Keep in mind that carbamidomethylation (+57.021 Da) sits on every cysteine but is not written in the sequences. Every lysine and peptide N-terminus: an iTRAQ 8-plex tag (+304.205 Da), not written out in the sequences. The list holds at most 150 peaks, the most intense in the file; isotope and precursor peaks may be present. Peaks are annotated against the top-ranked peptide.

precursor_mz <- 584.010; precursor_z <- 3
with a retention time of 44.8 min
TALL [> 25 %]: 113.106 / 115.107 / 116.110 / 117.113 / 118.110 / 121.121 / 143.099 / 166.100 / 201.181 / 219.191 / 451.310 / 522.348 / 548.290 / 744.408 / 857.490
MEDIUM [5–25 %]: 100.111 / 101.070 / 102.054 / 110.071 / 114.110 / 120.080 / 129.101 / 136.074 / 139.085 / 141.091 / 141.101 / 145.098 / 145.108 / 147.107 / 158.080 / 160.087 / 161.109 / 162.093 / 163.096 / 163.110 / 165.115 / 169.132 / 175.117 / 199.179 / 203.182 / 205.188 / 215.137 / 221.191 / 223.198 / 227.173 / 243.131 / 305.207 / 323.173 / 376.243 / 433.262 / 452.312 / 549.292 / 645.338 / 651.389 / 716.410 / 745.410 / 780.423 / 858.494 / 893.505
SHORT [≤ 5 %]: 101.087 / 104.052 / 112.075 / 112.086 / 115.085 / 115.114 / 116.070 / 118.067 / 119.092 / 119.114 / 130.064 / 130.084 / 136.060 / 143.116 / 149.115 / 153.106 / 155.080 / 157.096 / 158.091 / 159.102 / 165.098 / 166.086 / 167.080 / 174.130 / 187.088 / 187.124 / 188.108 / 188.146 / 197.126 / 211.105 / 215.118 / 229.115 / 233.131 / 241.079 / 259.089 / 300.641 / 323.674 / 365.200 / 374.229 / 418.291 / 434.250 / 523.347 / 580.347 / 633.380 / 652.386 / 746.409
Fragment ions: 451.310 is y1 +K, 522.348 is y2 +A, 651.389 is y3 +E, 780.423 is y4 +E, 893.505 is y5 +L, 376.243 is b1 +A, 433.262 is b2 +G, 548.290 is b3 +D, 645.338 is b4 +P, 744.408 is b5 +V, 857.490 is b6 +I, 633.380 is y3-H2O, 716.410 is a5, 102.054 is immonium E, 305.207 is intact tag, 113.106 is reporter, 114.110 is reporter, 115.107 is reporter, 115.114 is reporter, 116.110 is reporter, 117.113 is reporter, 118.110 is reporter, 119.114 is reporter, 121.121 is reporter, 452.312 is y1 iso1, 523.347 is y2 iso1, 549.292 is b3 iso1, 745.410 is b5 iso1, 746.409 is b5 iso2, 858.494 is b6 iso1
Leading candidate: AGDPVILEEAK [firm, 99%]
Modifications: only the fixed ones | Calculated mass: 1749.0134 Da | Bond coverage: 10 of 10 | Source protein: Aldo-keto reductase 1B (Ar1, M9PF61) | Protein positions: 256-266 | Organism: Drosophila melanogaster | Observed mass: 1749.008 Da

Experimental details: The specimen is from Drosophila melanogaster. The study asks how Wolbachia (wMel) infection changes the phosphoproteome of the male reproductive system of Drosophila melanogaster, in relation to spermatogenesis. Male reproductive systems from Wolbachia-infected flies and uninfected (Wolbachia-free) flies were compared in three biological replicates each using iTRAQ labelling and phosphopeptide enrichment. Enzymatic digestion was performed using trypsin. The peptide ions were fragmented by HCD; the mass spectrometer was Q Exactive HF.